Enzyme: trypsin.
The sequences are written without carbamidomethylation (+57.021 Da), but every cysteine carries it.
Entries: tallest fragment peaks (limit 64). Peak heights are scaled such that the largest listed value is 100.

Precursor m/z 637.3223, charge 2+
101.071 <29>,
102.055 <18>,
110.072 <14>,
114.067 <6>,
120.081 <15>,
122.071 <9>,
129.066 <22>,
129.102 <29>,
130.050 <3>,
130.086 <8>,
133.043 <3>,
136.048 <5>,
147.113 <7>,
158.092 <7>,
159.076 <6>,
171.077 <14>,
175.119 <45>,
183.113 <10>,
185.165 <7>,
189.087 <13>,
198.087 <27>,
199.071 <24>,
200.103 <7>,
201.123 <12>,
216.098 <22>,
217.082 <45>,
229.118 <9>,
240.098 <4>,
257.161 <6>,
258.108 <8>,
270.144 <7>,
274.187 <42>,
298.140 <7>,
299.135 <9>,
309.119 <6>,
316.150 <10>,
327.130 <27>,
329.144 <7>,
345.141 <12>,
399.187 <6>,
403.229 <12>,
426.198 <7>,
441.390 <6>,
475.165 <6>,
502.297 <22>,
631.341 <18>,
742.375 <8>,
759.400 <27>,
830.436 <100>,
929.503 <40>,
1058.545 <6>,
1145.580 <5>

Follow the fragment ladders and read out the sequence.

Taking the precursor at m/z 637.3223 with its charge of 2+, we get a neutral mass of 1272.630 Da.

y ladder as read from the C-terminus, with water plus a proton (19.018) as the base:
y1 175.119: +156.101 = R
y2 274.187: +99.068 = V
y3 403.229: +129.042 = E
y4 502.297: +99.068 = V
y5 631.341: +129.044 = E
y6 759.400: +128.059 = Q
y7 830.436: +71.036 = A
y8 929.503: +99.067 = V
y9 1058.545: +129.042 = E
y10 1145.580: +87.035 = S
Last y ion to MH+: 128.06 = perhaps Q, or A + G (order unknown)

b ions: N-terminus first, starting mass one proton (1.007):
b(n) 129.066: +128.059 = perhaps Q, or A + G (order unknown)
b(n) 216.098: +87.032 = S
b(n) 345.141: +129.043 = E

Combined: [gap 128.059]SEVAQEVEVR. These steps give only the mass of each gap.

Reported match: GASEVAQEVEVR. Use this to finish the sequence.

Gap 128.059 -> GA (128.059)
The whole peptide comes to 1272.631 Da, against 1272.630 measured.

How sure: 0.99
Peak labels:
y7+	830.436
y1+	175.119
int. SE	217.082
y2+	274.187
y8+	929.503
a2+	101.071
y6+	759.400
b4-H2O+	327.130
b3-H2O+	198.087
int. SE-H2O	199.071
y4+	502.297
b3+	216.098
b2+	129.066
immonium E	102.055
y5+	631.341
int. SE-CO	189.087
int. EV-CO	201.123
b4+	345.141
y3+	403.229
int. SEV	316.150
int. EV	229.118
int. QE	258.108
y6-NH3+	742.375
int. AQ	200.103
b5-H2O+	426.198
y1-NH3+	158.092
int. AQE	329.144
int. SEV-H2O	298.140
y2-NH3+	257.161
int. AS	159.076
y9+	1058.545
y10+	1145.580
int. QE-H2O	240.098